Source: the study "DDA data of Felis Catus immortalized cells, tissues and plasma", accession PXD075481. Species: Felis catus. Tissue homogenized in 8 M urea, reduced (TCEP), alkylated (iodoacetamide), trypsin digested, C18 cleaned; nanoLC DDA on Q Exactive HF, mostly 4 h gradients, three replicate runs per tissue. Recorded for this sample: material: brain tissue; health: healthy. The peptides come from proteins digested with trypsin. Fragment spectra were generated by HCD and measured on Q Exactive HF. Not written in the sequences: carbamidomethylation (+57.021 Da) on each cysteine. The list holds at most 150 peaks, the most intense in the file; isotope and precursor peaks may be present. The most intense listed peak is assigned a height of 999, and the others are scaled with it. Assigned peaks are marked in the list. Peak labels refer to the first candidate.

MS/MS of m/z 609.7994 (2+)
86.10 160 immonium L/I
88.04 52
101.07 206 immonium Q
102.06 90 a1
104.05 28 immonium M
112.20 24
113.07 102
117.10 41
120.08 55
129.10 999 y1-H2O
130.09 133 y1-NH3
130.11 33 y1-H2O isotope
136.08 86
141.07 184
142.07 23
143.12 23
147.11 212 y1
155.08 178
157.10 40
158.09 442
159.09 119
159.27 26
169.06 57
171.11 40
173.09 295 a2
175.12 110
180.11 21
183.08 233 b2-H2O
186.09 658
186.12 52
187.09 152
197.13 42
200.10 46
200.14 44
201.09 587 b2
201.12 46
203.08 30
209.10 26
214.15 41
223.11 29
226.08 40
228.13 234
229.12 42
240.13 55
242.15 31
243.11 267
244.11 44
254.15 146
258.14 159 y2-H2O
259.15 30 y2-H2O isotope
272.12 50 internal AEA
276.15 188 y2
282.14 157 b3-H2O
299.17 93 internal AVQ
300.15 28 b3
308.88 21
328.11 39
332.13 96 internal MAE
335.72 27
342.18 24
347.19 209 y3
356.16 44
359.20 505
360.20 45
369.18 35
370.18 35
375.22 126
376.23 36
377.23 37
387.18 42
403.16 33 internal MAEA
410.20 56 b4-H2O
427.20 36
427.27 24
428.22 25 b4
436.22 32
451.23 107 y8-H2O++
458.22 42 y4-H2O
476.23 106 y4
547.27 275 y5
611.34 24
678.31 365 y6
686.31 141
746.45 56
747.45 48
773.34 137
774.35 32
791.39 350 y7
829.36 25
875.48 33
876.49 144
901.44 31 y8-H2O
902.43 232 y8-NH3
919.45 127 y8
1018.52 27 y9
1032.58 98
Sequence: EAVQLMAEAEK
Match probability: 99%
Error: -9.8 ppm; Bond coverage: 9 of 10; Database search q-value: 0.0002; From protein: NSF attachment protein beta (NAPB, A0ABI7VX53); Position in protein: 9-19
Likely also present: SGKYDLDFKSPDDPSR, 3+, precursor 609.62. Ions: y1 175.12, y3 359.20, b4 436.22, y6 686.31, y7 773.34